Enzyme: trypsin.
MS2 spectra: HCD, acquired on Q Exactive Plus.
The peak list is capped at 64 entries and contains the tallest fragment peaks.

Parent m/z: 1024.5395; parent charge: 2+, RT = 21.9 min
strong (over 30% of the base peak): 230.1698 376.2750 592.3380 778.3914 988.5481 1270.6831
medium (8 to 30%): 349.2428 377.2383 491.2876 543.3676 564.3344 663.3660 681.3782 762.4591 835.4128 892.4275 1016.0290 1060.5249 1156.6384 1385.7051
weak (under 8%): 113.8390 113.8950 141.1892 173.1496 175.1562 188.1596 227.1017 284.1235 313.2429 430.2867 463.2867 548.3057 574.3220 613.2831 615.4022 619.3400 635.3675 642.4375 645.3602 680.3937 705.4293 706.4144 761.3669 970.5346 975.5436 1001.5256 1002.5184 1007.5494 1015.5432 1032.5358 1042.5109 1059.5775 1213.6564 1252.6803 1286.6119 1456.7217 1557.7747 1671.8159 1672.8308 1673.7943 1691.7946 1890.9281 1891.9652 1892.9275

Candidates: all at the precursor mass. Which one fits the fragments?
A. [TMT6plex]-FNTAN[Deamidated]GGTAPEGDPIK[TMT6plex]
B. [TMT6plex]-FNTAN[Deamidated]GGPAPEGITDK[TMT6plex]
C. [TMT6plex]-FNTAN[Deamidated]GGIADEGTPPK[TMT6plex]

[TMT6plex]-FNTAN[Deamidated]GGPAPEGITDK[TMT6plex], candidate B. Matched ions (b and y): 16 for A, 20 for B and 16 for C.

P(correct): 99%
Peak labels:
- 227.1017: PE internal
- 230.1698: cleaved tag
- 284.1235: PEG internal
- 349.2428: a1
- 376.2750: y1
- 377.2383: b1
- 463.2867: a2
- 491.2876: b2
- 564.3344: a3
- 574.3220: b3-H2O
- 613.2831: PEGITD internal
- 635.3675: a4
- 645.3602: b4-H2O
- 663.3660: b4
- 705.4293: y4
- 761.3669: b5-NH3
- 762.4591: y5
- 778.3914: b5
- 835.4128: b6
- 892.4275: b7
- 970.5346: y7-H2O
- 988.5481: y7
- 1015.5432: parent-H2O++
- 1016.0290: parent-NH3++
- 1032.5358: a9
- 1042.5109: b9-H2O
- 1059.5775: y8
- 1060.5249: b9
- 1156.6384: y9
- 1213.6564: y10
- 1252.6803: y11-H2O
- 1270.6831: y11
- 1286.6119: b11
- 1385.7051: y12
- 1456.7217: b13
- 1557.7747: b14
- 1671.8159: y15